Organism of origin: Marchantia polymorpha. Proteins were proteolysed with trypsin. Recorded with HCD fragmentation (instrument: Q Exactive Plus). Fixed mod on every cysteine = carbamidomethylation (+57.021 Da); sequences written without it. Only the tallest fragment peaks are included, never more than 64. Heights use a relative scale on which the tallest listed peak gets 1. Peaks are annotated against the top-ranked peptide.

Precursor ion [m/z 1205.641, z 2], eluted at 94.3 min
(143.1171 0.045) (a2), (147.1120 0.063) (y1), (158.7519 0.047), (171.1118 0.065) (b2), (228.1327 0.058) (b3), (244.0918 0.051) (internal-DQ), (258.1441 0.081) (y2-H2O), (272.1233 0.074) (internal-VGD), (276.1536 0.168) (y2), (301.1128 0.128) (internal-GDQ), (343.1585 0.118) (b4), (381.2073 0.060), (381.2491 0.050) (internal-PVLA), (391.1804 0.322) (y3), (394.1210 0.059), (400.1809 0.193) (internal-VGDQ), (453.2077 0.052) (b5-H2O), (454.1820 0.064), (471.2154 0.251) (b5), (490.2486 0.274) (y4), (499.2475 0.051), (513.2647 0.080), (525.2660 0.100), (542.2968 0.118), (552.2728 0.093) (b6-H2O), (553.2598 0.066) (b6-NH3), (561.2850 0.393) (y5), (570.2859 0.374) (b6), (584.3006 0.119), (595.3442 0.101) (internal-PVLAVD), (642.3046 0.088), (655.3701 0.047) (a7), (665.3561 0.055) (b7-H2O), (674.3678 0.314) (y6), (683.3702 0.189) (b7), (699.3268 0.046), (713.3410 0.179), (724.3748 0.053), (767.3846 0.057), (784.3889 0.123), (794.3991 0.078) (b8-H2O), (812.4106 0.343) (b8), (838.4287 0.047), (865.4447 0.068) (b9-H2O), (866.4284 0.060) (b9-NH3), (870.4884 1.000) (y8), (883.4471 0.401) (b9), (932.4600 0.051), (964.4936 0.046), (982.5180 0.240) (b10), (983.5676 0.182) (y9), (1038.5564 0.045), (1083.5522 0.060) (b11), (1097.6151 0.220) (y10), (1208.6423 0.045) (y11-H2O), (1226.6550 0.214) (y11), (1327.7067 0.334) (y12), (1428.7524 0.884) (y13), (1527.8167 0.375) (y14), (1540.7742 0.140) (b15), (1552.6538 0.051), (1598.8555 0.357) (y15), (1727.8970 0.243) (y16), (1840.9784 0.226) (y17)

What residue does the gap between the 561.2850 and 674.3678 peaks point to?
gap=113.0828; residue=leucine or isoleucine (L/I); residue mass=113.0841

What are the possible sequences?
AVGDQVLEAVTTENLPVLAVDEK
Conf.: near certain
Lower-ranked matches: none close

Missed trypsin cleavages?
There are none.

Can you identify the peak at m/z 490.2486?
m/z 490.2486, ion y4, the last 4 residues (VDEK), charge 1+.

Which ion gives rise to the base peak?
The peak at m/z 870.4884 is assigned to y8, which represents the last 8 residues (PVLAVDEK), charge 1+.